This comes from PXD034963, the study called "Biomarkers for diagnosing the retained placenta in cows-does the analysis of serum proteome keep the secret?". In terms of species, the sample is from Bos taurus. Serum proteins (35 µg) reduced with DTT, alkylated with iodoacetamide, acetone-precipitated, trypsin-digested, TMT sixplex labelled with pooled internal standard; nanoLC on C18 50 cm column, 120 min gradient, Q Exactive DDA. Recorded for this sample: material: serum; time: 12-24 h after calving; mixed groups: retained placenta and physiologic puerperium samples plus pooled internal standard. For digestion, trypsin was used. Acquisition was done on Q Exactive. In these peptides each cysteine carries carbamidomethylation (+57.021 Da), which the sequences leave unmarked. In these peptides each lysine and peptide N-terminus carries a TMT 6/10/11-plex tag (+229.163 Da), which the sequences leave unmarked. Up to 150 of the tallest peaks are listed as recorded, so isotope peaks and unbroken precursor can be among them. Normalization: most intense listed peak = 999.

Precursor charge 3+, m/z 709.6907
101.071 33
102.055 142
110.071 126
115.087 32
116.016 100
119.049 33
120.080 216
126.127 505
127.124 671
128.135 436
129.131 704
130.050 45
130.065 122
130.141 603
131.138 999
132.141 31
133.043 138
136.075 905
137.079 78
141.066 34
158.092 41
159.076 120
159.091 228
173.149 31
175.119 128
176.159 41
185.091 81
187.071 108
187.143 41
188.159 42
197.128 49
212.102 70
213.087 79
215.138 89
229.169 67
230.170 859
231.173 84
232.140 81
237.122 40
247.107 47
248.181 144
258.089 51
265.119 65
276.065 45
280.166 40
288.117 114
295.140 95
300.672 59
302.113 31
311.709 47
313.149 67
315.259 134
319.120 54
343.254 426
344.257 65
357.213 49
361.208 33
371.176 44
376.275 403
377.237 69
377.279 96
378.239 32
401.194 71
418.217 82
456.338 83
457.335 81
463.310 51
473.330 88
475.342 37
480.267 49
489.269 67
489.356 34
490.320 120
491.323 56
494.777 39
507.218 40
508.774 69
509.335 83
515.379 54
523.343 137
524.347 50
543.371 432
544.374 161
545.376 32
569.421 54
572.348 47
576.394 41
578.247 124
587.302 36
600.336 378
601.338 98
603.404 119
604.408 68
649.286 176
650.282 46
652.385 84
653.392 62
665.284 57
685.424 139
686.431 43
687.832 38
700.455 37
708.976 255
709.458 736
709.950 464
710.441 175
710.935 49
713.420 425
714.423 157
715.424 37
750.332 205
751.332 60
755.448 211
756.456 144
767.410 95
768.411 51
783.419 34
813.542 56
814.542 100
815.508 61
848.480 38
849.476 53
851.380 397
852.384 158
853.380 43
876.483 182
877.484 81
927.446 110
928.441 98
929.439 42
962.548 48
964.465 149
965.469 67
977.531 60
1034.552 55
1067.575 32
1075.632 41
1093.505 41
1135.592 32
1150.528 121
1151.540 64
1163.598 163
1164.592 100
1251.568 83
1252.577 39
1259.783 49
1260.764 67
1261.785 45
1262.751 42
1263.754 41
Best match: LPCLYTGEITTACWGR 99%
Mods: only the fixed ones; Formula: C91[13C]4H148N23[15N]O27S2; Mass error: +0.5 ppm; Matched intensity: 60%; Cleavages seen: 14 of 15; Residues the ladder does not order: P2-C3
Peak assignments: 175.119 -> y1, 232.140 -> y2, 418.217 -> y3, 578.247 -> y4, 649.286 -> y5, 750.332 -> y6, 851.380 -> y7, 964.465 -> y8, 1093.505 -> y9, 1150.528 -> y10, 1251.568 -> y11, 343.254 -> b1, 600.336 -> b3, 713.420 -> b4, 876.483 -> b5, 977.531 -> b6, 1034.552 -> b7, 1163.598 -> b8, 158.092 -> y1-NH3, 401.194 -> y3-NH3, 315.259 -> a1, 685.424 -> a4, 1135.592 -> a8, 141.066 -> internal TG-H2O, 159.076 -> internal TG, 187.071 -> internal GE, 187.143 -> internal IT-CO, 197.128 -> internal IT-H2O, 215.138 -> internal IT, 237.122 -> internal YT-CO, 247.107 -> internal YT-H2O, 258.089 -> internal PC, 265.119 -> internal YT, 288.117 -> internal TGE, 371.176 -> internal PCL, 102.055 -> imm E, 133.043 -> imm C(cam), 136.075 -> imm Y, 159.091 -> imm W, 230.170 -> tag ion, 126.127 -> tag reporter, 127.124 -> tag reporter, 128.135 -> tag reporter, 129.131 -> tag reporter, 130.141 -> tag reporter, 131.138 -> tag reporter, 132.141 -> tag reporter+i, 137.079 -> imm Y+i, 231.173 -> tag ion+i, 344.257 -> b1+i, 601.338 -> b3+i, 686.431 -> a4+i, 714.423 -> b4+i, 715.424 -> b4+2i, 751.332 -> y6+i, 852.384 -> y7+i, 853.380 -> y7+2i, 877.484 -> b5+i, 965.469 -> y8+i, 1151.540 -> y10+i, 1164.592 -> b8+i, 1252.577 -> y11+i